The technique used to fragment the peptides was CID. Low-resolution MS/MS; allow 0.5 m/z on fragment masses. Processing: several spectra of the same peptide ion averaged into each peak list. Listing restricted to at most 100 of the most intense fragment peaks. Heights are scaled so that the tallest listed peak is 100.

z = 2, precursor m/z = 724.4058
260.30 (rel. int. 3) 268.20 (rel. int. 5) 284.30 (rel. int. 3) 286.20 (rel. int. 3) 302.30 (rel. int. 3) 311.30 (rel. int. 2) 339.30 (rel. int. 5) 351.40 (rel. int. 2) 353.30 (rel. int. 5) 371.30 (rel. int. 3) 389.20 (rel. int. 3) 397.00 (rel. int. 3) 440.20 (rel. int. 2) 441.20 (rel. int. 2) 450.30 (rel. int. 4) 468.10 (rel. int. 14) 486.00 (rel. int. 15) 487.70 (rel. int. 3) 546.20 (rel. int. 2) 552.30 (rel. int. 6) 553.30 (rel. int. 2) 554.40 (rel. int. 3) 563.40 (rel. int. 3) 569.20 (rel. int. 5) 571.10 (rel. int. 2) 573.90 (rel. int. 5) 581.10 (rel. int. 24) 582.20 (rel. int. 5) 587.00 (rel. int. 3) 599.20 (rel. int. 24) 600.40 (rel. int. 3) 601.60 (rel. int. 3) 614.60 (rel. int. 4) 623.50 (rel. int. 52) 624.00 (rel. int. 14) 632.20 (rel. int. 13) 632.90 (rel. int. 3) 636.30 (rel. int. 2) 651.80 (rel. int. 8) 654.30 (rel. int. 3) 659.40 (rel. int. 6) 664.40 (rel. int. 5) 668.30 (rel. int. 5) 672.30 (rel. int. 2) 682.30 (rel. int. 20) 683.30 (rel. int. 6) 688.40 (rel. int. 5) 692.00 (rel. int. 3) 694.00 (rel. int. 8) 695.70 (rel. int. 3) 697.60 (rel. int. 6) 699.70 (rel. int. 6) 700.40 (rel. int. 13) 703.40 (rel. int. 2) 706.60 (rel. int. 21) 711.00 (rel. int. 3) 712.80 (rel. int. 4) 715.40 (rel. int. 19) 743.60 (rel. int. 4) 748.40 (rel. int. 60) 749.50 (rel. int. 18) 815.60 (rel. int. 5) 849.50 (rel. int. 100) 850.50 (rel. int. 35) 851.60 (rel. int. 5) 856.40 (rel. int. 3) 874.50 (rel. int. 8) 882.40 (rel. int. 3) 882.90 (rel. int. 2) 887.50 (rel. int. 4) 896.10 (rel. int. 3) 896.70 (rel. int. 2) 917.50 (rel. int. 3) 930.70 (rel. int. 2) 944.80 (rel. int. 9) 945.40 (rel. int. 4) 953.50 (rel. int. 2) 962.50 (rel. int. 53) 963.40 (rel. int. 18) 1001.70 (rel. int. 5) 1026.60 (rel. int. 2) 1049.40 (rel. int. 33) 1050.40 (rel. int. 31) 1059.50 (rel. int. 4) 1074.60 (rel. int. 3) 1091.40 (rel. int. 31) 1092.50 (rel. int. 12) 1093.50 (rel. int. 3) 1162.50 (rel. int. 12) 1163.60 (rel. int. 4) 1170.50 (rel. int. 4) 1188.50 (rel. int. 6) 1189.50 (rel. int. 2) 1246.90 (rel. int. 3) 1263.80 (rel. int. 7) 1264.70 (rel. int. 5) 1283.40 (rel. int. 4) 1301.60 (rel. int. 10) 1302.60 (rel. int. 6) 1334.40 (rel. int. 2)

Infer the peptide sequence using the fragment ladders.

The precursor sits at m/z 724.4058 with charge 2+, so the neutral mass is 1446.797 Da.

y ions read from the C-terminal end; the starting point is water plus a proton (19.018):
y2 260.30: +241.28 = a gap that may be K/Q + L/I (this step gives no order)
y3 389.20: +128.90 = E
y4 552.30: +163.10 = Y
y6 748.40: +196.10 = a gap that may be P + V (this step gives no order)
y7 849.50: +101.10 = T
y8 962.50: +113.00 = L/I
y9 1091.40: +128.90 = E
y10 1162.50: +71.10 = A
Last y ion to whole peptide (MH+): 285.30 = a gap that may be E + R, or V + W (this step gives no order)

b series read N-terminus first; origin at a proton (1.007):
b ion 286.20: +285.19 = a gap that may be E + R, or V + W (this step gives no order)
b ion 486.00: +199.80 = a gap that may be A + E, or C + P, or L/I + S, or T + V (this step gives no order)
b ion 599.20: +113.20 = L/I
b ion 700.40: +101.20 = T
b ion 1059.50: +359.10 = a gap, left open
b ion 1188.50: +129.00 = E
b ion 1301.60: +113.10 = L/I
(MH+ - H2O) less the final b ion: 128.19 = K/Q

These steps get as far as <285.19>AELT<196.10>YEL(K/Q), leaving the gaps open. L stands for leucine or isoleucine, which have the same mass.

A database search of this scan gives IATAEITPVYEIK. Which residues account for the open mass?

- IAT: calculated 285.169, observed 285.19
- PV: calculated 196.121, observed 196.10
Peptide mass: 1446.797 Da (calculated).

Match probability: 99%
Peak labels: 260.30 = y2, 268.20 = b3-18, 286.20 = b3, 389.20 = y3, 468.10 = b5-18, 486.00 = b5, 552.30 = y4, 553.30 = y4 isotope, 581.10 = b6-18, 582.20 = b6-18 isotope, 599.20 = b6, 623.50 = y11-18^2+, 632.20 = y11^2+, 682.30 = b7-18, 683.30 = b7-18 isotope, 700.40 = b7, 715.40 = prec-18^2+, 748.40 = y6, 749.50 = y6 isotope, 849.50 = y7, 850.50 = y7 isotope, 945.40 = y8-17, 962.50 = y8, 963.40 = y8 isotope, 1059.50 = b10, 1091.40 = y9, 1092.50 = y9 isotope, 1162.50 = y10, 1163.60 = y10 isotope, 1170.50 = b11-18, 1188.50 = b11, 1189.50 = b11 isotope, 1301.60 = b12, 1302.60 = b12 isotope